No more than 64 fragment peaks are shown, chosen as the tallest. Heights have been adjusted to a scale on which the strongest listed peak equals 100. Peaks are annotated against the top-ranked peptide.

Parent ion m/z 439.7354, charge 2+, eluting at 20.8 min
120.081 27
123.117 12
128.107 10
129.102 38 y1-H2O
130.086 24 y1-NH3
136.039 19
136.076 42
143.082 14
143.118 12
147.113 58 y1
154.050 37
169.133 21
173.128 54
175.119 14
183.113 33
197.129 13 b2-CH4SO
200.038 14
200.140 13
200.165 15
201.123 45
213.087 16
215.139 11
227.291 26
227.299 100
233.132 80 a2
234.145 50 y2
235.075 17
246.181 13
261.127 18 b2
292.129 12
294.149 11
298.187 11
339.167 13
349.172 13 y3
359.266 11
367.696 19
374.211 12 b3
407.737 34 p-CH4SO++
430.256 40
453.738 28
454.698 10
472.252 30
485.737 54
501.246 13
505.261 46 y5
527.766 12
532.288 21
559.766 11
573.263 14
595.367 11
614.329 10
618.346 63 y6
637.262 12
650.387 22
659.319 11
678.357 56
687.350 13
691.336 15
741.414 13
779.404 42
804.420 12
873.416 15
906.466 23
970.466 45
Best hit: M[Oxidation]ILGVDSK, probability 0.99
PTMs: oxidation on M1
Elemental formula: C37H67N9O13S
Precursor error: -1.9 ppm
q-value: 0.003
From protein: Apolipoprotein B-100 (APOB, P04114)
Position in protein: 1717-1724
Protein's organism: Homo sapiens
Measured neutral mass: 877.456 Da
Residues the ladder does not order: M1-I2, G4-V5

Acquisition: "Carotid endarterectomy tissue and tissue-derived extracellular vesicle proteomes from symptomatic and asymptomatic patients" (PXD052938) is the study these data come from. Source organism: Homo sapiens. Digestion: trypsin. Mass spectrometer Orbitrap Exploris 480, fragmentation HCD.